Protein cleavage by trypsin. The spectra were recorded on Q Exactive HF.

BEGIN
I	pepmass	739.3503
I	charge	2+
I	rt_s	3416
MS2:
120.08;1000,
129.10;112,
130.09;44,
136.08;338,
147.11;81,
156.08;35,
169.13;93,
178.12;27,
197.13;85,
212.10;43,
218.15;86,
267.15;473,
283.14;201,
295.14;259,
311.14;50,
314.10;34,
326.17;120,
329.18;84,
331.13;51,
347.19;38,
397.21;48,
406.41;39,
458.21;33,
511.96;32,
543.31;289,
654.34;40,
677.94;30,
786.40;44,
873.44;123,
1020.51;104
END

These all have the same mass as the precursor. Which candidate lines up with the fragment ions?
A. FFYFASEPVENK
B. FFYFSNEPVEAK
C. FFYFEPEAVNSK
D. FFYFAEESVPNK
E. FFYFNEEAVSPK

The answer is B, FFYFSNEPVEAK. Matched fragment ions of the b and y series: 5 for A, 9 for B, 5 for C, 5 for D and 5 for E.

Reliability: 0.99
Ion assignments: 120.08 imm. F; 267.15 a2; 136.08 imm. Y; 543.31 y5; 295.14 b2; 283.14 internal-FY-28; 873.44 y8; 326.17 internal-EPV; 129.10 y1-18; 1020.51 y9; 169.13 internal-PV-28; 218.15 y2; 197.13 internal-PV; 329.18 y3-18; 147.11 y1; 331.13 internal-SNE; 311.14 internal-FY; 397.21 internal-PVEA; 130.09 y1-17; 786.40 y7; 654.34 y6-18; 347.19 y3; 458.21 b3